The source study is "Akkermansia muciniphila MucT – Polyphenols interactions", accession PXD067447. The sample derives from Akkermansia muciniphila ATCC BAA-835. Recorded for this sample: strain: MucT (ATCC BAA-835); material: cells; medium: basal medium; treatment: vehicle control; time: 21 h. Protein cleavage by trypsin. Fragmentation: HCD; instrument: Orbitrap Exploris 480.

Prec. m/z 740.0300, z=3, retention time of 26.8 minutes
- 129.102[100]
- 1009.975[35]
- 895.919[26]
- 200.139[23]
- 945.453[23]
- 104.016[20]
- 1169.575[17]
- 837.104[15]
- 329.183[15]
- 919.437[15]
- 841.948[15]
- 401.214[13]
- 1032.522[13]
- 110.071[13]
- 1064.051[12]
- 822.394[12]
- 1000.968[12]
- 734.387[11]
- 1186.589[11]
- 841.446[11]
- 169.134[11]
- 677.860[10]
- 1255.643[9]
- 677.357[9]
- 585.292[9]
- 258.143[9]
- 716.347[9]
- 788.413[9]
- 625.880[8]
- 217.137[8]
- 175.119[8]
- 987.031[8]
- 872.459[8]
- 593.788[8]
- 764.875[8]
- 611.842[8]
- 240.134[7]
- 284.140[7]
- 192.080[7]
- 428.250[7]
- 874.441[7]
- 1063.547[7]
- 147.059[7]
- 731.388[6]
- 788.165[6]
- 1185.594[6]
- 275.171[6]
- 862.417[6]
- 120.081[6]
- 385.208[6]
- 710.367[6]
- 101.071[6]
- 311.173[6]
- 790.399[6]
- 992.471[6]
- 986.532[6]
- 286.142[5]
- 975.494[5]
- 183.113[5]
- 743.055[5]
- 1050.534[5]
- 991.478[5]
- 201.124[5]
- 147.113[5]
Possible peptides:
1. AKEVFDEMVHIEEEEKQK (99%)
Modifications: none
Explained intensity: 55%
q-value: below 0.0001
Protein: General substrate transporter (Amuc_0419, B2UNE5)
Organism: Akkermansia muciniphila
Measured neutral mass: 2217.068 Da
Explained peaks:
- 129.102[100] [y1-18]
- 1009.975[35] [y16^2]
- 895.919[26] [y14^2]
- 200.139[23] [b2]
- 945.453[23] [y15^2]
- 104.016[20] [?]
- 1169.575[17] [y9]
- 837.104[15] [?]
- 329.183[15] [b3]
- 919.437[15] [y7]
- 841.948[15] [?]
- 401.214[13] [?]
- 1032.522[13] [y8]
- 110.071[13] [immonium H]
- 1064.051[12] [?]
- 822.394[12] [y13^2]
- 1000.968[12] [y16-18^2]
- 734.387[11] [?]
- 1186.589[11] [?]
- 841.446[11] [?]
- 169.134[11] [?]
- 677.860[10] [?]
- 1255.643[9] [?]
- 677.357[9] [?]
- 585.292[9] [y9^2]
- 258.143[9] [y2-17]
- 716.347[9] [y17^3]
- 788.413[9] [?]
- 625.880[8] [?]
- 217.137[8] [?]
- 175.119[8] [?]
- 987.031[8] [?]
- 872.459[8] [?]
- 593.788[8] [b10^2]
- 764.875[8] [y12^2]
- 611.842[8] [?]
- 240.134[7] [?]
- 284.140[7] [?]
- 192.080[7] [?]
- 428.250[7] [b4]
- 874.441[7] [?]
- 1063.547[7] [?]
- 147.059[7] [?]
- 731.388[6] [?]
- 788.165[6] [?]
- 1185.594[6] [?]
- 275.171[6] [y2]
- 862.417[6] [?]
- 120.081[6] [immonium F]
- 385.208[6] [?]
- 710.367[6] [?]
- 101.071[6] [immonium Q]
- 311.173[6] [b3-18]
- 790.399[6] [y6]
- 992.471[6] [?]
- 986.532[6] [?]
- 286.142[5] [?]
- 975.494[5] [?]
- 183.113[5] [b2-17]
- 743.055[5] [?]
- 1050.534[5] [?]
- 991.478[5] [?]
- 201.124[5] [?]
- 147.113[5] [y1]